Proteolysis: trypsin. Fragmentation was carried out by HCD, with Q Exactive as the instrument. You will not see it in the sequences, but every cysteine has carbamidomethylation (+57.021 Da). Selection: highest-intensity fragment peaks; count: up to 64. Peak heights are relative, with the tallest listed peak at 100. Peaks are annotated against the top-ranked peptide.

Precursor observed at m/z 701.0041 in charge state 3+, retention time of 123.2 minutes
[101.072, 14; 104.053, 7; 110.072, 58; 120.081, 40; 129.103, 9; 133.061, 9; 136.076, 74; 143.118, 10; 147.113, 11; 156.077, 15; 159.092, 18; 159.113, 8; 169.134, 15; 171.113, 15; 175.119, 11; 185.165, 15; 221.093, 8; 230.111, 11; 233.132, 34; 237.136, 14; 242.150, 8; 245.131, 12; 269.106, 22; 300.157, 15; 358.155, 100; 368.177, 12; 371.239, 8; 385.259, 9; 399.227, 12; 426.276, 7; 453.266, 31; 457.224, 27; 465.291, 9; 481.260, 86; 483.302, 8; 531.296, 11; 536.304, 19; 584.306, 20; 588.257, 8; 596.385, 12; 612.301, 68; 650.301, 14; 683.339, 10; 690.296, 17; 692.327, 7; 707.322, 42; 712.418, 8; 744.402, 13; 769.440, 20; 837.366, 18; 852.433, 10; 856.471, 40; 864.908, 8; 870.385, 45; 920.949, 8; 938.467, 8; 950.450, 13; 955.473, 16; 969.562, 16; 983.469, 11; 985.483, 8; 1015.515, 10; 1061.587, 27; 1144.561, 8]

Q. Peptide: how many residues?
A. Its length is 19 residues.

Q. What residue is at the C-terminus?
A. Lysine (K).

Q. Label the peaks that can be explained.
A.
| m/z | ion |
|---|---|
| 147.11 | y1 +K |
| 650.30 | y6 |
| 707.32 | y7 +G |
| 870.39 | y8 +Y |
| 983.47 | y9 +L |
| 171.11 | b2 +VA |
| 300.16 | b3 +E |
| 399.23 | b4 +V |
| 955.47 | b9 |
| 129.10 | y1-H2O |
| 690.30 | y7-NH3 |
| 143.12 | a2 |
| 101.07 | imm(Q) |
| 136.08 | imm(Y) |

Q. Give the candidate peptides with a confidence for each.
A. VAEVIEQADYLYGSGETEK
Chance of being right: 99%

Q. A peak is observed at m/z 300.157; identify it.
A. m/z 300.157 is due to b3, that is, the first 3 residues (VAE), charge 1+.

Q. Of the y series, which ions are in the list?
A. y1, y6, y7, y8 and y9.

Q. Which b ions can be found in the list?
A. b2, b3, b4 and b9.

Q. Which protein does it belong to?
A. Regulator of microtubule dynamics protein 1 (RMDN1, A0A8V0YK88, Gallus gallus), residues 80 to 98.